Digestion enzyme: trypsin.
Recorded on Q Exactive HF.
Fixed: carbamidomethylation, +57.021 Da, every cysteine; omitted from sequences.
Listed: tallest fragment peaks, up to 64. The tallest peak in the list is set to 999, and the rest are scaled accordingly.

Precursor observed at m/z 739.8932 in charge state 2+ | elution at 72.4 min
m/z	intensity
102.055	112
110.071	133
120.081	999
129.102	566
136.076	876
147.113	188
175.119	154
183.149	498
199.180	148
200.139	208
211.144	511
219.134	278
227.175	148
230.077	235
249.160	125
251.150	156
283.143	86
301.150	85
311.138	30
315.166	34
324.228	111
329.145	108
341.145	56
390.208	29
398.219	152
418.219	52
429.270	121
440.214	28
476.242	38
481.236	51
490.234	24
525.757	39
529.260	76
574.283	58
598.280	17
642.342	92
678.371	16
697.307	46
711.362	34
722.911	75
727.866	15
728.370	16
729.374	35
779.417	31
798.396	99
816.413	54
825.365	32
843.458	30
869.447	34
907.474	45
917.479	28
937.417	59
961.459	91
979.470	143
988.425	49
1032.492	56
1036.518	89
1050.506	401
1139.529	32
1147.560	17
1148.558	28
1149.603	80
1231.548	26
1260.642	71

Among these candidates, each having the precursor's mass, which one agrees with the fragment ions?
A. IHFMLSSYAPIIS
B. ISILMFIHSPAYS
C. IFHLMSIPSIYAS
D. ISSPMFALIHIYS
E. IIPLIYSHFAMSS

A - IHFMLSSYAPIIS. Match counts for b and y ions: 15 for A, 0 for B, 3 for C, 0 for D and 2 for E.

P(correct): 99%
Marked peaks:
immonium F 120.081
immonium Y 136.076
internal PI 211.144
internal PI-CO 183.149
b9 1050.506
y2 219.134
b2 251.150
b3 398.219
internal II-CO 199.180
internal II 227.175
b8 979.470
immonium H 110.071
y4 429.270
internal PII 324.228
b7-H2O 798.396
b5 642.342
b8-H2O 961.459
b4 529.260
b11 1260.642
b10^2 574.283
b9-H2O 1032.492
b7 816.413
b8-H2O^2 481.236
b9^2 525.757
b6 729.374
b6-H2O 711.362
b8^2 490.234
b10 1147.560